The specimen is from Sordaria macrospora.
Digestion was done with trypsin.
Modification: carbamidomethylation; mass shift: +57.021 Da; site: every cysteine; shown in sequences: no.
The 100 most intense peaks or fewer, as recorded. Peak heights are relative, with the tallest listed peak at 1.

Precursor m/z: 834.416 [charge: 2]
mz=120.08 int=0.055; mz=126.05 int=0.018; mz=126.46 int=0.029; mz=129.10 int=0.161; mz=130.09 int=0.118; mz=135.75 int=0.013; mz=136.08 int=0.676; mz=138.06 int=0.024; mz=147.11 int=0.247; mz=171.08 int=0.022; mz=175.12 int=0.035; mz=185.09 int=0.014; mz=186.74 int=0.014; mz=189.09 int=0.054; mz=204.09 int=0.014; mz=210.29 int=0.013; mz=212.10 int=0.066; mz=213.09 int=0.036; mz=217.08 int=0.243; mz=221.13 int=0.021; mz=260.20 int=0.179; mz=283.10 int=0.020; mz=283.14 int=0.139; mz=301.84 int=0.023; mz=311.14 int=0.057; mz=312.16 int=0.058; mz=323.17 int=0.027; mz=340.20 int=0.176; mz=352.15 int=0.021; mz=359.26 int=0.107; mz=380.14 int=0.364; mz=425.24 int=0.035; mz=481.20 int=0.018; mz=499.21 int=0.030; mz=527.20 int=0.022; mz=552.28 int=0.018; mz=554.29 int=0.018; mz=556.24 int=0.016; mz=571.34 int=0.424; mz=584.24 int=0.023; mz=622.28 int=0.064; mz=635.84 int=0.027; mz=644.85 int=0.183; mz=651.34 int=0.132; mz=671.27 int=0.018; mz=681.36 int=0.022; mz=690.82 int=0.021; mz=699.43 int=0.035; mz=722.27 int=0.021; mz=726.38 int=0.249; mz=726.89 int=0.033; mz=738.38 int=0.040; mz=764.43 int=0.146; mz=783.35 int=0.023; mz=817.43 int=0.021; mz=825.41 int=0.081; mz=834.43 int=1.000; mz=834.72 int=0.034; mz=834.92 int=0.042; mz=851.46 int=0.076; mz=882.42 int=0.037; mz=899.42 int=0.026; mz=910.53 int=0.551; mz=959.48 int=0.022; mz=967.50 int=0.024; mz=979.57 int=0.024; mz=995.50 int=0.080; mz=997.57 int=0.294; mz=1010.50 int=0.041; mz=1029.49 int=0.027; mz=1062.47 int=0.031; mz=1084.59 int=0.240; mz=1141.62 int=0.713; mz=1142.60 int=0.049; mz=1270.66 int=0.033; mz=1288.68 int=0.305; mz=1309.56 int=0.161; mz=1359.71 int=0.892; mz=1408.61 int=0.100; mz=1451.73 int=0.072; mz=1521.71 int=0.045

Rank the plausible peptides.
{"TDYFGSSPNKPDVIK": "high"}

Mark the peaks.
y1	147.11
y2	260.20
y3	359.26
y5	571.34
y6	699.43
y8	910.53
y9	997.57
y10	1084.59
y11	1141.62
y12	1288.68
y12^2+	644.85
y13	1451.73
y13^2+	726.38
b2	217.08
b3	380.14
b4	527.20
b5	584.24
b6	671.27
b12	1309.56
b14	1521.71
y1-18	129.10
y1-17	130.09
y12-18	1270.66
y12-18^2+	635.84
a2	189.09
a3	352.15
a5	556.24
prec-18^2+	825.41
internal SP	185.09
internal PN	212.10
internal PD	213.09
internal YF-28	283.14
internal YF	311.14
internal PDV	312.16
internal PNK	340.20
internal PDVI	425.24
internal PNKPD	552.28
internal PNKPDV	651.34
F immonium	120.08
Y immonium	136.08

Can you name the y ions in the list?
y1, y2, y3, y5, y6, y8, y9, y10, y11, y12 and y13.

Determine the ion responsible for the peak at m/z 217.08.
The peak at m/z 217.08 belongs to b2, i.e. the first 2 residues (TD), charge 1+.

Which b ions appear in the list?
b2, b3, b4, b5, b6, b12 and b14.

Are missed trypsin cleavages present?
Count: 0.